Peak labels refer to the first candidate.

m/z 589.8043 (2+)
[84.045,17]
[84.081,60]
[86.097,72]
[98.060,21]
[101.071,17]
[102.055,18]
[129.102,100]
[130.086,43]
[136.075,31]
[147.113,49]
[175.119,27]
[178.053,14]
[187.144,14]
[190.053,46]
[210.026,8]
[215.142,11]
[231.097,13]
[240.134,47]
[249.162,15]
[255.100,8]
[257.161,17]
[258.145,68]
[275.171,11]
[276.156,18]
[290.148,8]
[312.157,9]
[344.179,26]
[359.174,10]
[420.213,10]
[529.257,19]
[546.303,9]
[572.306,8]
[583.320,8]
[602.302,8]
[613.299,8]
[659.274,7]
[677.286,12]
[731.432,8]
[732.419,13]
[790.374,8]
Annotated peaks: 147.113 y1 +K | 276.156 y2 +E | 732.419 y6 | 677.286 b6 | 790.374 b7 +L | 129.102 y1-H2O | 130.086 y1-NH3 | 258.145 y2-H2O | 659.274 b6-H2O | 84.045 Imm-E-H2O | 84.081 Imm-K-NH3 | 86.097 Imm-L/I | 102.055 Imm-E
Proposed peptide: MSDLTELLEK
ID confidence: 0.85
Modifications: none | Chemical formula: C50H87N11O19S | Monoisotopic mass: 1177.5900 Da

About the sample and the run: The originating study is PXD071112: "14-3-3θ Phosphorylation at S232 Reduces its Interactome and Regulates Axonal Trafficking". Sample species: Mus musculus. Conditions of this sample: material: cerebral cortex; genotype: 14-3-3θ S232A knock-in; sex: male; time: 3 months of age; extract: anti-14-3-3θ immunoprecipitation. Digested with trypsin. The fragmentation method was HCD, and the measurements were made on LTQ Orbitrap Velos.